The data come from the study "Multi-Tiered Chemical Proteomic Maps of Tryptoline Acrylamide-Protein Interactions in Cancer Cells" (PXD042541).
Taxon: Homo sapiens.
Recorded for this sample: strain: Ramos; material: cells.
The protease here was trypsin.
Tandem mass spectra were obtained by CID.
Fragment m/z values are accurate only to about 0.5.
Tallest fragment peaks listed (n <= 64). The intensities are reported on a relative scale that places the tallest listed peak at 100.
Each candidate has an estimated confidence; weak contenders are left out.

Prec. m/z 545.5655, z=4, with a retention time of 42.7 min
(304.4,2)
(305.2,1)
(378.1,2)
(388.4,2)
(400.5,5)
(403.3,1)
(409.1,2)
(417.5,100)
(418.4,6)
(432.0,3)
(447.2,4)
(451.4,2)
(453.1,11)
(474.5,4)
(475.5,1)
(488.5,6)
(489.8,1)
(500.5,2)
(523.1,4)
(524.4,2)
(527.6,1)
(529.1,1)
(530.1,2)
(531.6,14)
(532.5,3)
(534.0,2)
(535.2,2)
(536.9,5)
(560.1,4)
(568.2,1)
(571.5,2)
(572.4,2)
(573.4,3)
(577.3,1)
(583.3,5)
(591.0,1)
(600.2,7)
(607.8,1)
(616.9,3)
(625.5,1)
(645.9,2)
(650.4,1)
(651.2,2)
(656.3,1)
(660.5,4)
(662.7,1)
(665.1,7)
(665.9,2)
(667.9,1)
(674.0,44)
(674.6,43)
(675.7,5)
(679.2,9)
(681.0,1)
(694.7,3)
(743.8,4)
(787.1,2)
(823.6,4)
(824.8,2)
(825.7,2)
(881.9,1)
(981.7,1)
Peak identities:
mz,ion
417.5,y4++
674.0,b9++
531.6,b2 or y6++
453.1,y9+++
679.2,y9++
600.2,y7++
823.6,b4
560.1,b7++
694.7,b3
451.4,y1
304.4,y2++
824.8,b4 M+1
Top candidate: (tmtpro)-ILYEGTHLDPERK(tmtpro) (secure)
PTMs: a TMTpro tag on the N-terminus and a TMTpro tag on K13
Molecular formula: C86[13C]14H161N21[15N]4O28
Monoisotopic mass: 2178.2294 Da
Share of listed intensity explained: 55%
Bond coverage: 7 of 12
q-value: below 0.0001
Protein match: Cytochrome c oxidase assembly protein COX20, mitochondrial (COX20, Q5RI15)
Position in protein: 99-111
Taxon: Homo sapiens
Observed mass: 2178.233 Da